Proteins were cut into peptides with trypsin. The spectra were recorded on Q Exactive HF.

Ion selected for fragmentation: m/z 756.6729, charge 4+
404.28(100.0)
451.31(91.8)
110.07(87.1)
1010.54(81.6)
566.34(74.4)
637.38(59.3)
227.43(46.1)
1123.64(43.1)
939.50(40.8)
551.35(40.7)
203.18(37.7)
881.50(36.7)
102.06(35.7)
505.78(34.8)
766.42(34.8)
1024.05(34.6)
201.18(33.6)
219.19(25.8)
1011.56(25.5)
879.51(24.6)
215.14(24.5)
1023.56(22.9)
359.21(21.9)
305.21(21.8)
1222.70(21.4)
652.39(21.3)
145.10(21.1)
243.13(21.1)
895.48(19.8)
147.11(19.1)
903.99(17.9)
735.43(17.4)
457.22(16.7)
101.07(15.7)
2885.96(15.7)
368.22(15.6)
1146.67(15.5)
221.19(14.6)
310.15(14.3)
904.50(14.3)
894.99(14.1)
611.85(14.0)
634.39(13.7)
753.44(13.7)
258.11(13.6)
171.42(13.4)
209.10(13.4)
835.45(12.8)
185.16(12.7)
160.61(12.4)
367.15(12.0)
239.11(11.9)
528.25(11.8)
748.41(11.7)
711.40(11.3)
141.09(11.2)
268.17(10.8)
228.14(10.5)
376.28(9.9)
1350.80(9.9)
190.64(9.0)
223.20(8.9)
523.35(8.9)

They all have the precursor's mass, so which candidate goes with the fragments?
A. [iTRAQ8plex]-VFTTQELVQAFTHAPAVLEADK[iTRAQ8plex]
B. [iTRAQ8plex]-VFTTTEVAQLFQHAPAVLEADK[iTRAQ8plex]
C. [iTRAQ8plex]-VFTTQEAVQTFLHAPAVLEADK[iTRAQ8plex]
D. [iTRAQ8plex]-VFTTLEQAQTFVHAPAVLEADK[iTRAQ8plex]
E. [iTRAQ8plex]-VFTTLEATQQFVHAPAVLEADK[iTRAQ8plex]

The answer is A, [iTRAQ8plex]-VFTTQELVQAFTHAPAVLEADK[iTRAQ8plex].

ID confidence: 99%
Fragment annotation: 101.07: Imm-Q, 102.06: Imm-E, 110.07: Imm-H, 209.10: int. HA, 215.14: int. EL-CO, 228.14: int. VQ, 239.11: int. TH, 243.13: int. EL, 258.11: int. QE, 268.17: int. PAV, 310.15: int. THA, 404.28: b1+, 451.31: y1+, 457.22: int. AFTH, 523.35: a2+, 551.35: b2+, 566.34: y2+, 634.39: b3-H2O+, 637.38: y3+, 652.39: b3+, 735.43: b4-H2O+, 748.41: y4-H2O+, 753.44: b4+, 766.42: y4+, 879.51: y5+, 881.50: b5+, 894.99: b13-H2O++, 895.48: b13-NH3++, 903.99: b13++, 939.50: b14++, 1010.54: b6+, 1023.56: b16++, 1123.64: b7+, 1146.67: y8+, 1222.70: b8+